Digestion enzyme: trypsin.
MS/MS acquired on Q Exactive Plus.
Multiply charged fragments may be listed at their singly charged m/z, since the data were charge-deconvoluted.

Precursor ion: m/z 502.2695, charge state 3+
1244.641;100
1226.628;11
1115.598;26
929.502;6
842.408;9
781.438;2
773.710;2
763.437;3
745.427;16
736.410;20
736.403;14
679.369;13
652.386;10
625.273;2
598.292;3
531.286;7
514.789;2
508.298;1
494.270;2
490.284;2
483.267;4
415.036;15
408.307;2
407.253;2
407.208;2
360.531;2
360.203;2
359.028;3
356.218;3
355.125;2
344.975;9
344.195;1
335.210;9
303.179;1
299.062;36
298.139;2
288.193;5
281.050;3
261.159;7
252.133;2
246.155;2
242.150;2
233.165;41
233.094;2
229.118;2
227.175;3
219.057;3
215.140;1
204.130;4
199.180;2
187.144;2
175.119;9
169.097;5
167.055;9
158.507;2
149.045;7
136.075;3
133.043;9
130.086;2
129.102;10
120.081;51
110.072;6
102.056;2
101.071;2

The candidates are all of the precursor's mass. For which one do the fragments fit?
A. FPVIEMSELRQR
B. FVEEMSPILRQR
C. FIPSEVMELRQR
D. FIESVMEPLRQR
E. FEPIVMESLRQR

Pick D, FIESVMEPLRQR. A count of matched b and y ions gives 4 for A, 3 for B, 5 for C, 9 for D and 3 for E.

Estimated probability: 99%
Annotation: imm. Q 101.071, imm. E 102.056, imm. F 120.081, y1 175.119, a2 233.165, b2 261.159, y2 303.179, y5(2+) 335.210, y8(2+) 514.789, y5-NH3 652.386, y11(2+) 679.369, y6-NH3 781.438, y7 929.502, y9 1115.598, y10-H2O 1226.628, y10 1244.641